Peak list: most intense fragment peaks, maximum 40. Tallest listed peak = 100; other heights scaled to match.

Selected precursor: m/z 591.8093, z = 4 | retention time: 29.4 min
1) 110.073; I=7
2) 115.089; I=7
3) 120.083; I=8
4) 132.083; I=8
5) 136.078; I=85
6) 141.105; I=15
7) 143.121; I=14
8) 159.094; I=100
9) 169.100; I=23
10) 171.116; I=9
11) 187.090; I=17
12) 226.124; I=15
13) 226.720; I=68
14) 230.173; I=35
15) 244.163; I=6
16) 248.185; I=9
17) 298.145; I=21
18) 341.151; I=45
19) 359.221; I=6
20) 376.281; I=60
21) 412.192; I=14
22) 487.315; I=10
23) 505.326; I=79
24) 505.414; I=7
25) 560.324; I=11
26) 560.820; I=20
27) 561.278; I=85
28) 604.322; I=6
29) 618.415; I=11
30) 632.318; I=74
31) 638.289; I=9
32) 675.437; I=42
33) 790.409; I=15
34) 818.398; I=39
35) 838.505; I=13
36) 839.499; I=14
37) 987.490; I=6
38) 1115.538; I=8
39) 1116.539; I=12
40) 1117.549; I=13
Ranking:
- (+229.16)-ESDAWPAEPQDAYGLEK(+229.16) (99%)
Molecular formula: C100[13C]8H160N22[15N]2O35
Monoisotopic mass: 2363.1687 Da
Precursor error: +16.6 ppm
Matched intensity: 80%
Bonds covered: 10 of 16
Protein match: GDP-mannose 3,5-epimerase (At5g28840, Q93VR3)
Annotated peaks:
376.281 y1
505.326 y2
618.415 y3
675.437 y4
838.505 y5
359.221 b1
561.278 b3
632.318 b4
818.398 b5
1115.538 b8
487.315 y2-H2O
244.163 y2-H2O++
604.322 a4
790.409 a5
141.105 int PA-CO
143.121 int GL-CO
169.100 int PA
171.116 int GL
226.124 int PQ
298.145 int PAE
341.151 int PQD
412.192 int PQDA
638.289 int PAEPQD
136.078 Imm-Y
159.094 Imm-W
230.173 tag ion

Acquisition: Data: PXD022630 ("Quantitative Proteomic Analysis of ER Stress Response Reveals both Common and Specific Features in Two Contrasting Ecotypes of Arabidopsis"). Organism(s): Arabidopsis thaliana. Sample details: material: whole seedlings. Proteolytic enzyme: trypsin. Spectra were acquired by HCD fragmentation; the instrument was Q Exactive.